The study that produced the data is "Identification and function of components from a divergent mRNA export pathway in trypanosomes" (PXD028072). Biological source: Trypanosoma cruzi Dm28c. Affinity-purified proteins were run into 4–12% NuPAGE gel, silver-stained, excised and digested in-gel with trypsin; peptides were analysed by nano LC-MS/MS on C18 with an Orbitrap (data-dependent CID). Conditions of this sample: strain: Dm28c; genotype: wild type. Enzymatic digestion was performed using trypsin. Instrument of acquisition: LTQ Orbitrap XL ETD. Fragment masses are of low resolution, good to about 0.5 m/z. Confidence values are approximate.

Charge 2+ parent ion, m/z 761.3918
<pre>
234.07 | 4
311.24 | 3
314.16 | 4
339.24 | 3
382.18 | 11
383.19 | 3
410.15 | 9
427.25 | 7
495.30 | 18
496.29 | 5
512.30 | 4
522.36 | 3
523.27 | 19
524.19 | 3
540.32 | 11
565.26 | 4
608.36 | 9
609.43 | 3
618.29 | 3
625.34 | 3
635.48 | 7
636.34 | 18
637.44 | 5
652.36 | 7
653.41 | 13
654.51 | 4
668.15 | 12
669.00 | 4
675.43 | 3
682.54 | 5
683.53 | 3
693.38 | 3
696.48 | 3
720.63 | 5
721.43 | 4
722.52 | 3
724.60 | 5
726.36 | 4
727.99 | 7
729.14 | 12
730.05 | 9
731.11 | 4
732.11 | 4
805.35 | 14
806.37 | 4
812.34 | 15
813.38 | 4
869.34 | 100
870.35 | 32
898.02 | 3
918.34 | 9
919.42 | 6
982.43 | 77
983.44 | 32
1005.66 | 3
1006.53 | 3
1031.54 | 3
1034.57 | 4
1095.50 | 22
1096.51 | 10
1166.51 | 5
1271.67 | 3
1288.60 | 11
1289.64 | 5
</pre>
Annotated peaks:
- y2, 234.07
- y5, 565.26
- y6, 652.36
- y7, 812.34
- y8, 869.34
- y9, 982.43
- y10, 1095.50
- y11, 1166.51
- b5, 427.25
- b6, 540.32
- b7, 653.41
- b13, 1288.60
- b4-NH3, 339.24
- b5-NH3, 410.15
- b6-H2O, 522.36
- b6-NH3, 523.27
- b7-NH3, 636.34
- b8-NH3, 693.38
- b13-NH3, 1271.67
- a6, 512.30
- a7, 625.34
- b6-NH3 M+1, 524.19
- b7-NH3 M+1, 637.44
- b7 M+1, 654.51
- y7 M+1, 813.38
- y9 M+1, 983.44
- y10 M+1, 1096.51
- b13 M+1, 1289.64
Suggested sequence: LGANAILGC[+57.0215]SM[+15.9949]AISK
Reliability: almost certain
Modified residues: carbamidomethylation on C9 and oxidation on M11; Mass error: -0.0 ppm; Source protein: phosphopyruvate hydratase (TCDM_04067, V5BRU1); Species: Trypanosoma cruzi; Observed mass: 1520.769 Da